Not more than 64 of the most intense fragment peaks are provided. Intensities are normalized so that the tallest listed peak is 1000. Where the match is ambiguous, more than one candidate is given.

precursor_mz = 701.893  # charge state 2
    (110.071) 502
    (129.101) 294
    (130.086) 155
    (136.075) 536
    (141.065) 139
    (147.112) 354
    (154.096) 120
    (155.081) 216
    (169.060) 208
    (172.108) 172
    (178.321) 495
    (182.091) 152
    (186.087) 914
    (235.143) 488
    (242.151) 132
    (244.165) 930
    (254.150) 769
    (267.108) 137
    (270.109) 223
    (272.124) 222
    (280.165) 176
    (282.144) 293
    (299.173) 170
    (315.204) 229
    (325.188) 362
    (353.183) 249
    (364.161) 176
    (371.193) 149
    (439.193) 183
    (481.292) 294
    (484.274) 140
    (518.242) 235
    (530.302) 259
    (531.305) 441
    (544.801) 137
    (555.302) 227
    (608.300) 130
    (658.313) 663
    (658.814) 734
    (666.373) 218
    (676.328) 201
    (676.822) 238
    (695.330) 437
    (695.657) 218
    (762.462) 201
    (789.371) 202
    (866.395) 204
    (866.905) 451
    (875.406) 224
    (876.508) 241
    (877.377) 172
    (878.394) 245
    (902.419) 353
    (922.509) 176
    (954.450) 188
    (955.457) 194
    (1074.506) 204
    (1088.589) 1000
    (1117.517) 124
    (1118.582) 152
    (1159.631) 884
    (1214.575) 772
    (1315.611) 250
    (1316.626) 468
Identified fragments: 129.101 (y1-H2O) | 130.086 (y1-NH3) | 147.112 (y1) | 242.151 (internal ALG) | 244.165 (y2) | 270.109 (internal GPD) | 299.173 (internal ALGG) | 315.204 (y3) | 325.188 (internal QPV) | 481.292 (b4) | 544.801 (b11²⁺) | 762.462 (b7) | 876.508 (b9) | 922.509 (y10) | 1088.589 (b11) | 1159.631 (b12)
Leading candidate: RQPVPALGGPDAPK, 0.90
Elemental formula: C62H103N19O18 | Monoisotopic mass: 1401.7728 Da | Explained intensity: 28% | Bonds covered: 6 of 13 | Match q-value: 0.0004 | From protein: Putative Zuotin (FGENESH: predicted gene_12.236, A0A0K3CP08) | Location: 212-225

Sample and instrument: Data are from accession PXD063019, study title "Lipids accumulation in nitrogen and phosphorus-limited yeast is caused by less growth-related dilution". The study covers Yarrowia lipolytica and Rhodotorula toruloides. Conditions of this sample: strain: IFO0880; material: cells; method: label-free data-dependent acquisition, Orbitrap Fusion Lumos. The protein sample was treated with trypsin for digestion. For these spectra the fragmentation method was HCD.